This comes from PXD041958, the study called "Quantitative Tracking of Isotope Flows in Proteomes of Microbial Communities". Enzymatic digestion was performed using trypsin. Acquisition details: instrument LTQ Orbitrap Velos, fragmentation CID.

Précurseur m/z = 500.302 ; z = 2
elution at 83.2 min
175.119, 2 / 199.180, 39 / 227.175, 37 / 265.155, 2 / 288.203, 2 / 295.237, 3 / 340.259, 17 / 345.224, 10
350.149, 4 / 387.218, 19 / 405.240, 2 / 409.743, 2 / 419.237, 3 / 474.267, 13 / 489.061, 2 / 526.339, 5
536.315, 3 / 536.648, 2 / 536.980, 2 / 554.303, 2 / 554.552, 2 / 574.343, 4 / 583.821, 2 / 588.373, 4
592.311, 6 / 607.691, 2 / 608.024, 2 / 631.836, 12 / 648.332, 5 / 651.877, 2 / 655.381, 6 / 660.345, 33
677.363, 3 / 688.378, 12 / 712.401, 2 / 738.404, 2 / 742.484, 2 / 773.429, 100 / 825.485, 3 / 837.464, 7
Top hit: LILWEGIR
Confidence: high
PTMs: none
Chemical formula: C48H78N12O11
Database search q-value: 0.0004
Order not fixed by the main ion series: none
Fragment assignments: y1 (175.12); a2 (199.18); b2 (227.18); y2 (288.20); b3 (340.26); y3 (345.22); y6++ (387.22); y4 (474.27); b4 (526.34); b5 (655.38); y5 (660.35); b6 (712.40); y6 (773.43); b7 (825.49)